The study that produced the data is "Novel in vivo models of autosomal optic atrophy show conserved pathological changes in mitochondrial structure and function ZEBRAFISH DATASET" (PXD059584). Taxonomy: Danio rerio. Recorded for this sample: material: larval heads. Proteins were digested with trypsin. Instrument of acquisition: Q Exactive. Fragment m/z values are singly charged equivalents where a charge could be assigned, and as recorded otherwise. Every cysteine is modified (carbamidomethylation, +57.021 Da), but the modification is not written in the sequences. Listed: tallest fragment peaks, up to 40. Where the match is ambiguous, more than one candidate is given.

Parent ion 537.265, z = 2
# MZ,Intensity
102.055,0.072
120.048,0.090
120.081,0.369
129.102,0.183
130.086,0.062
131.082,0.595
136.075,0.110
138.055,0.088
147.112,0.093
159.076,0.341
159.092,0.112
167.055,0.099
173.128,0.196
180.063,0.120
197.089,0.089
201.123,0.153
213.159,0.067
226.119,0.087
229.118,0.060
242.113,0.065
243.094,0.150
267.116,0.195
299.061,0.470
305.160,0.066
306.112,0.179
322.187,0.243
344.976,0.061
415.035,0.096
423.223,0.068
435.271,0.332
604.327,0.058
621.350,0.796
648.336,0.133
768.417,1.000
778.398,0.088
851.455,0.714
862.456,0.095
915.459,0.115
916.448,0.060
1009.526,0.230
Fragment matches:
322.187: y2
435.271: y3
621.350: y4
768.417: y5
915.459: y6
159.076: b2
306.112: b3
305.160: y2-NH3
604.327: y4-NH3
851.455: y6-CH4SO
242.113: b3-CH4SO
131.082: a2
120.081: immonium F
159.092: immonium W
Match: SAM[Oxidation]FWLRF (99%)
Modified residues: oxidation on M3 | Chemical formula: C52H72N12O11S | Matched intensity: 61% | Protein: Mitochondrial-processing peptidase subunit beta (uqcrc1, Q6PBH6) | Protein positions: 467-474 | Taxon: Danio rerio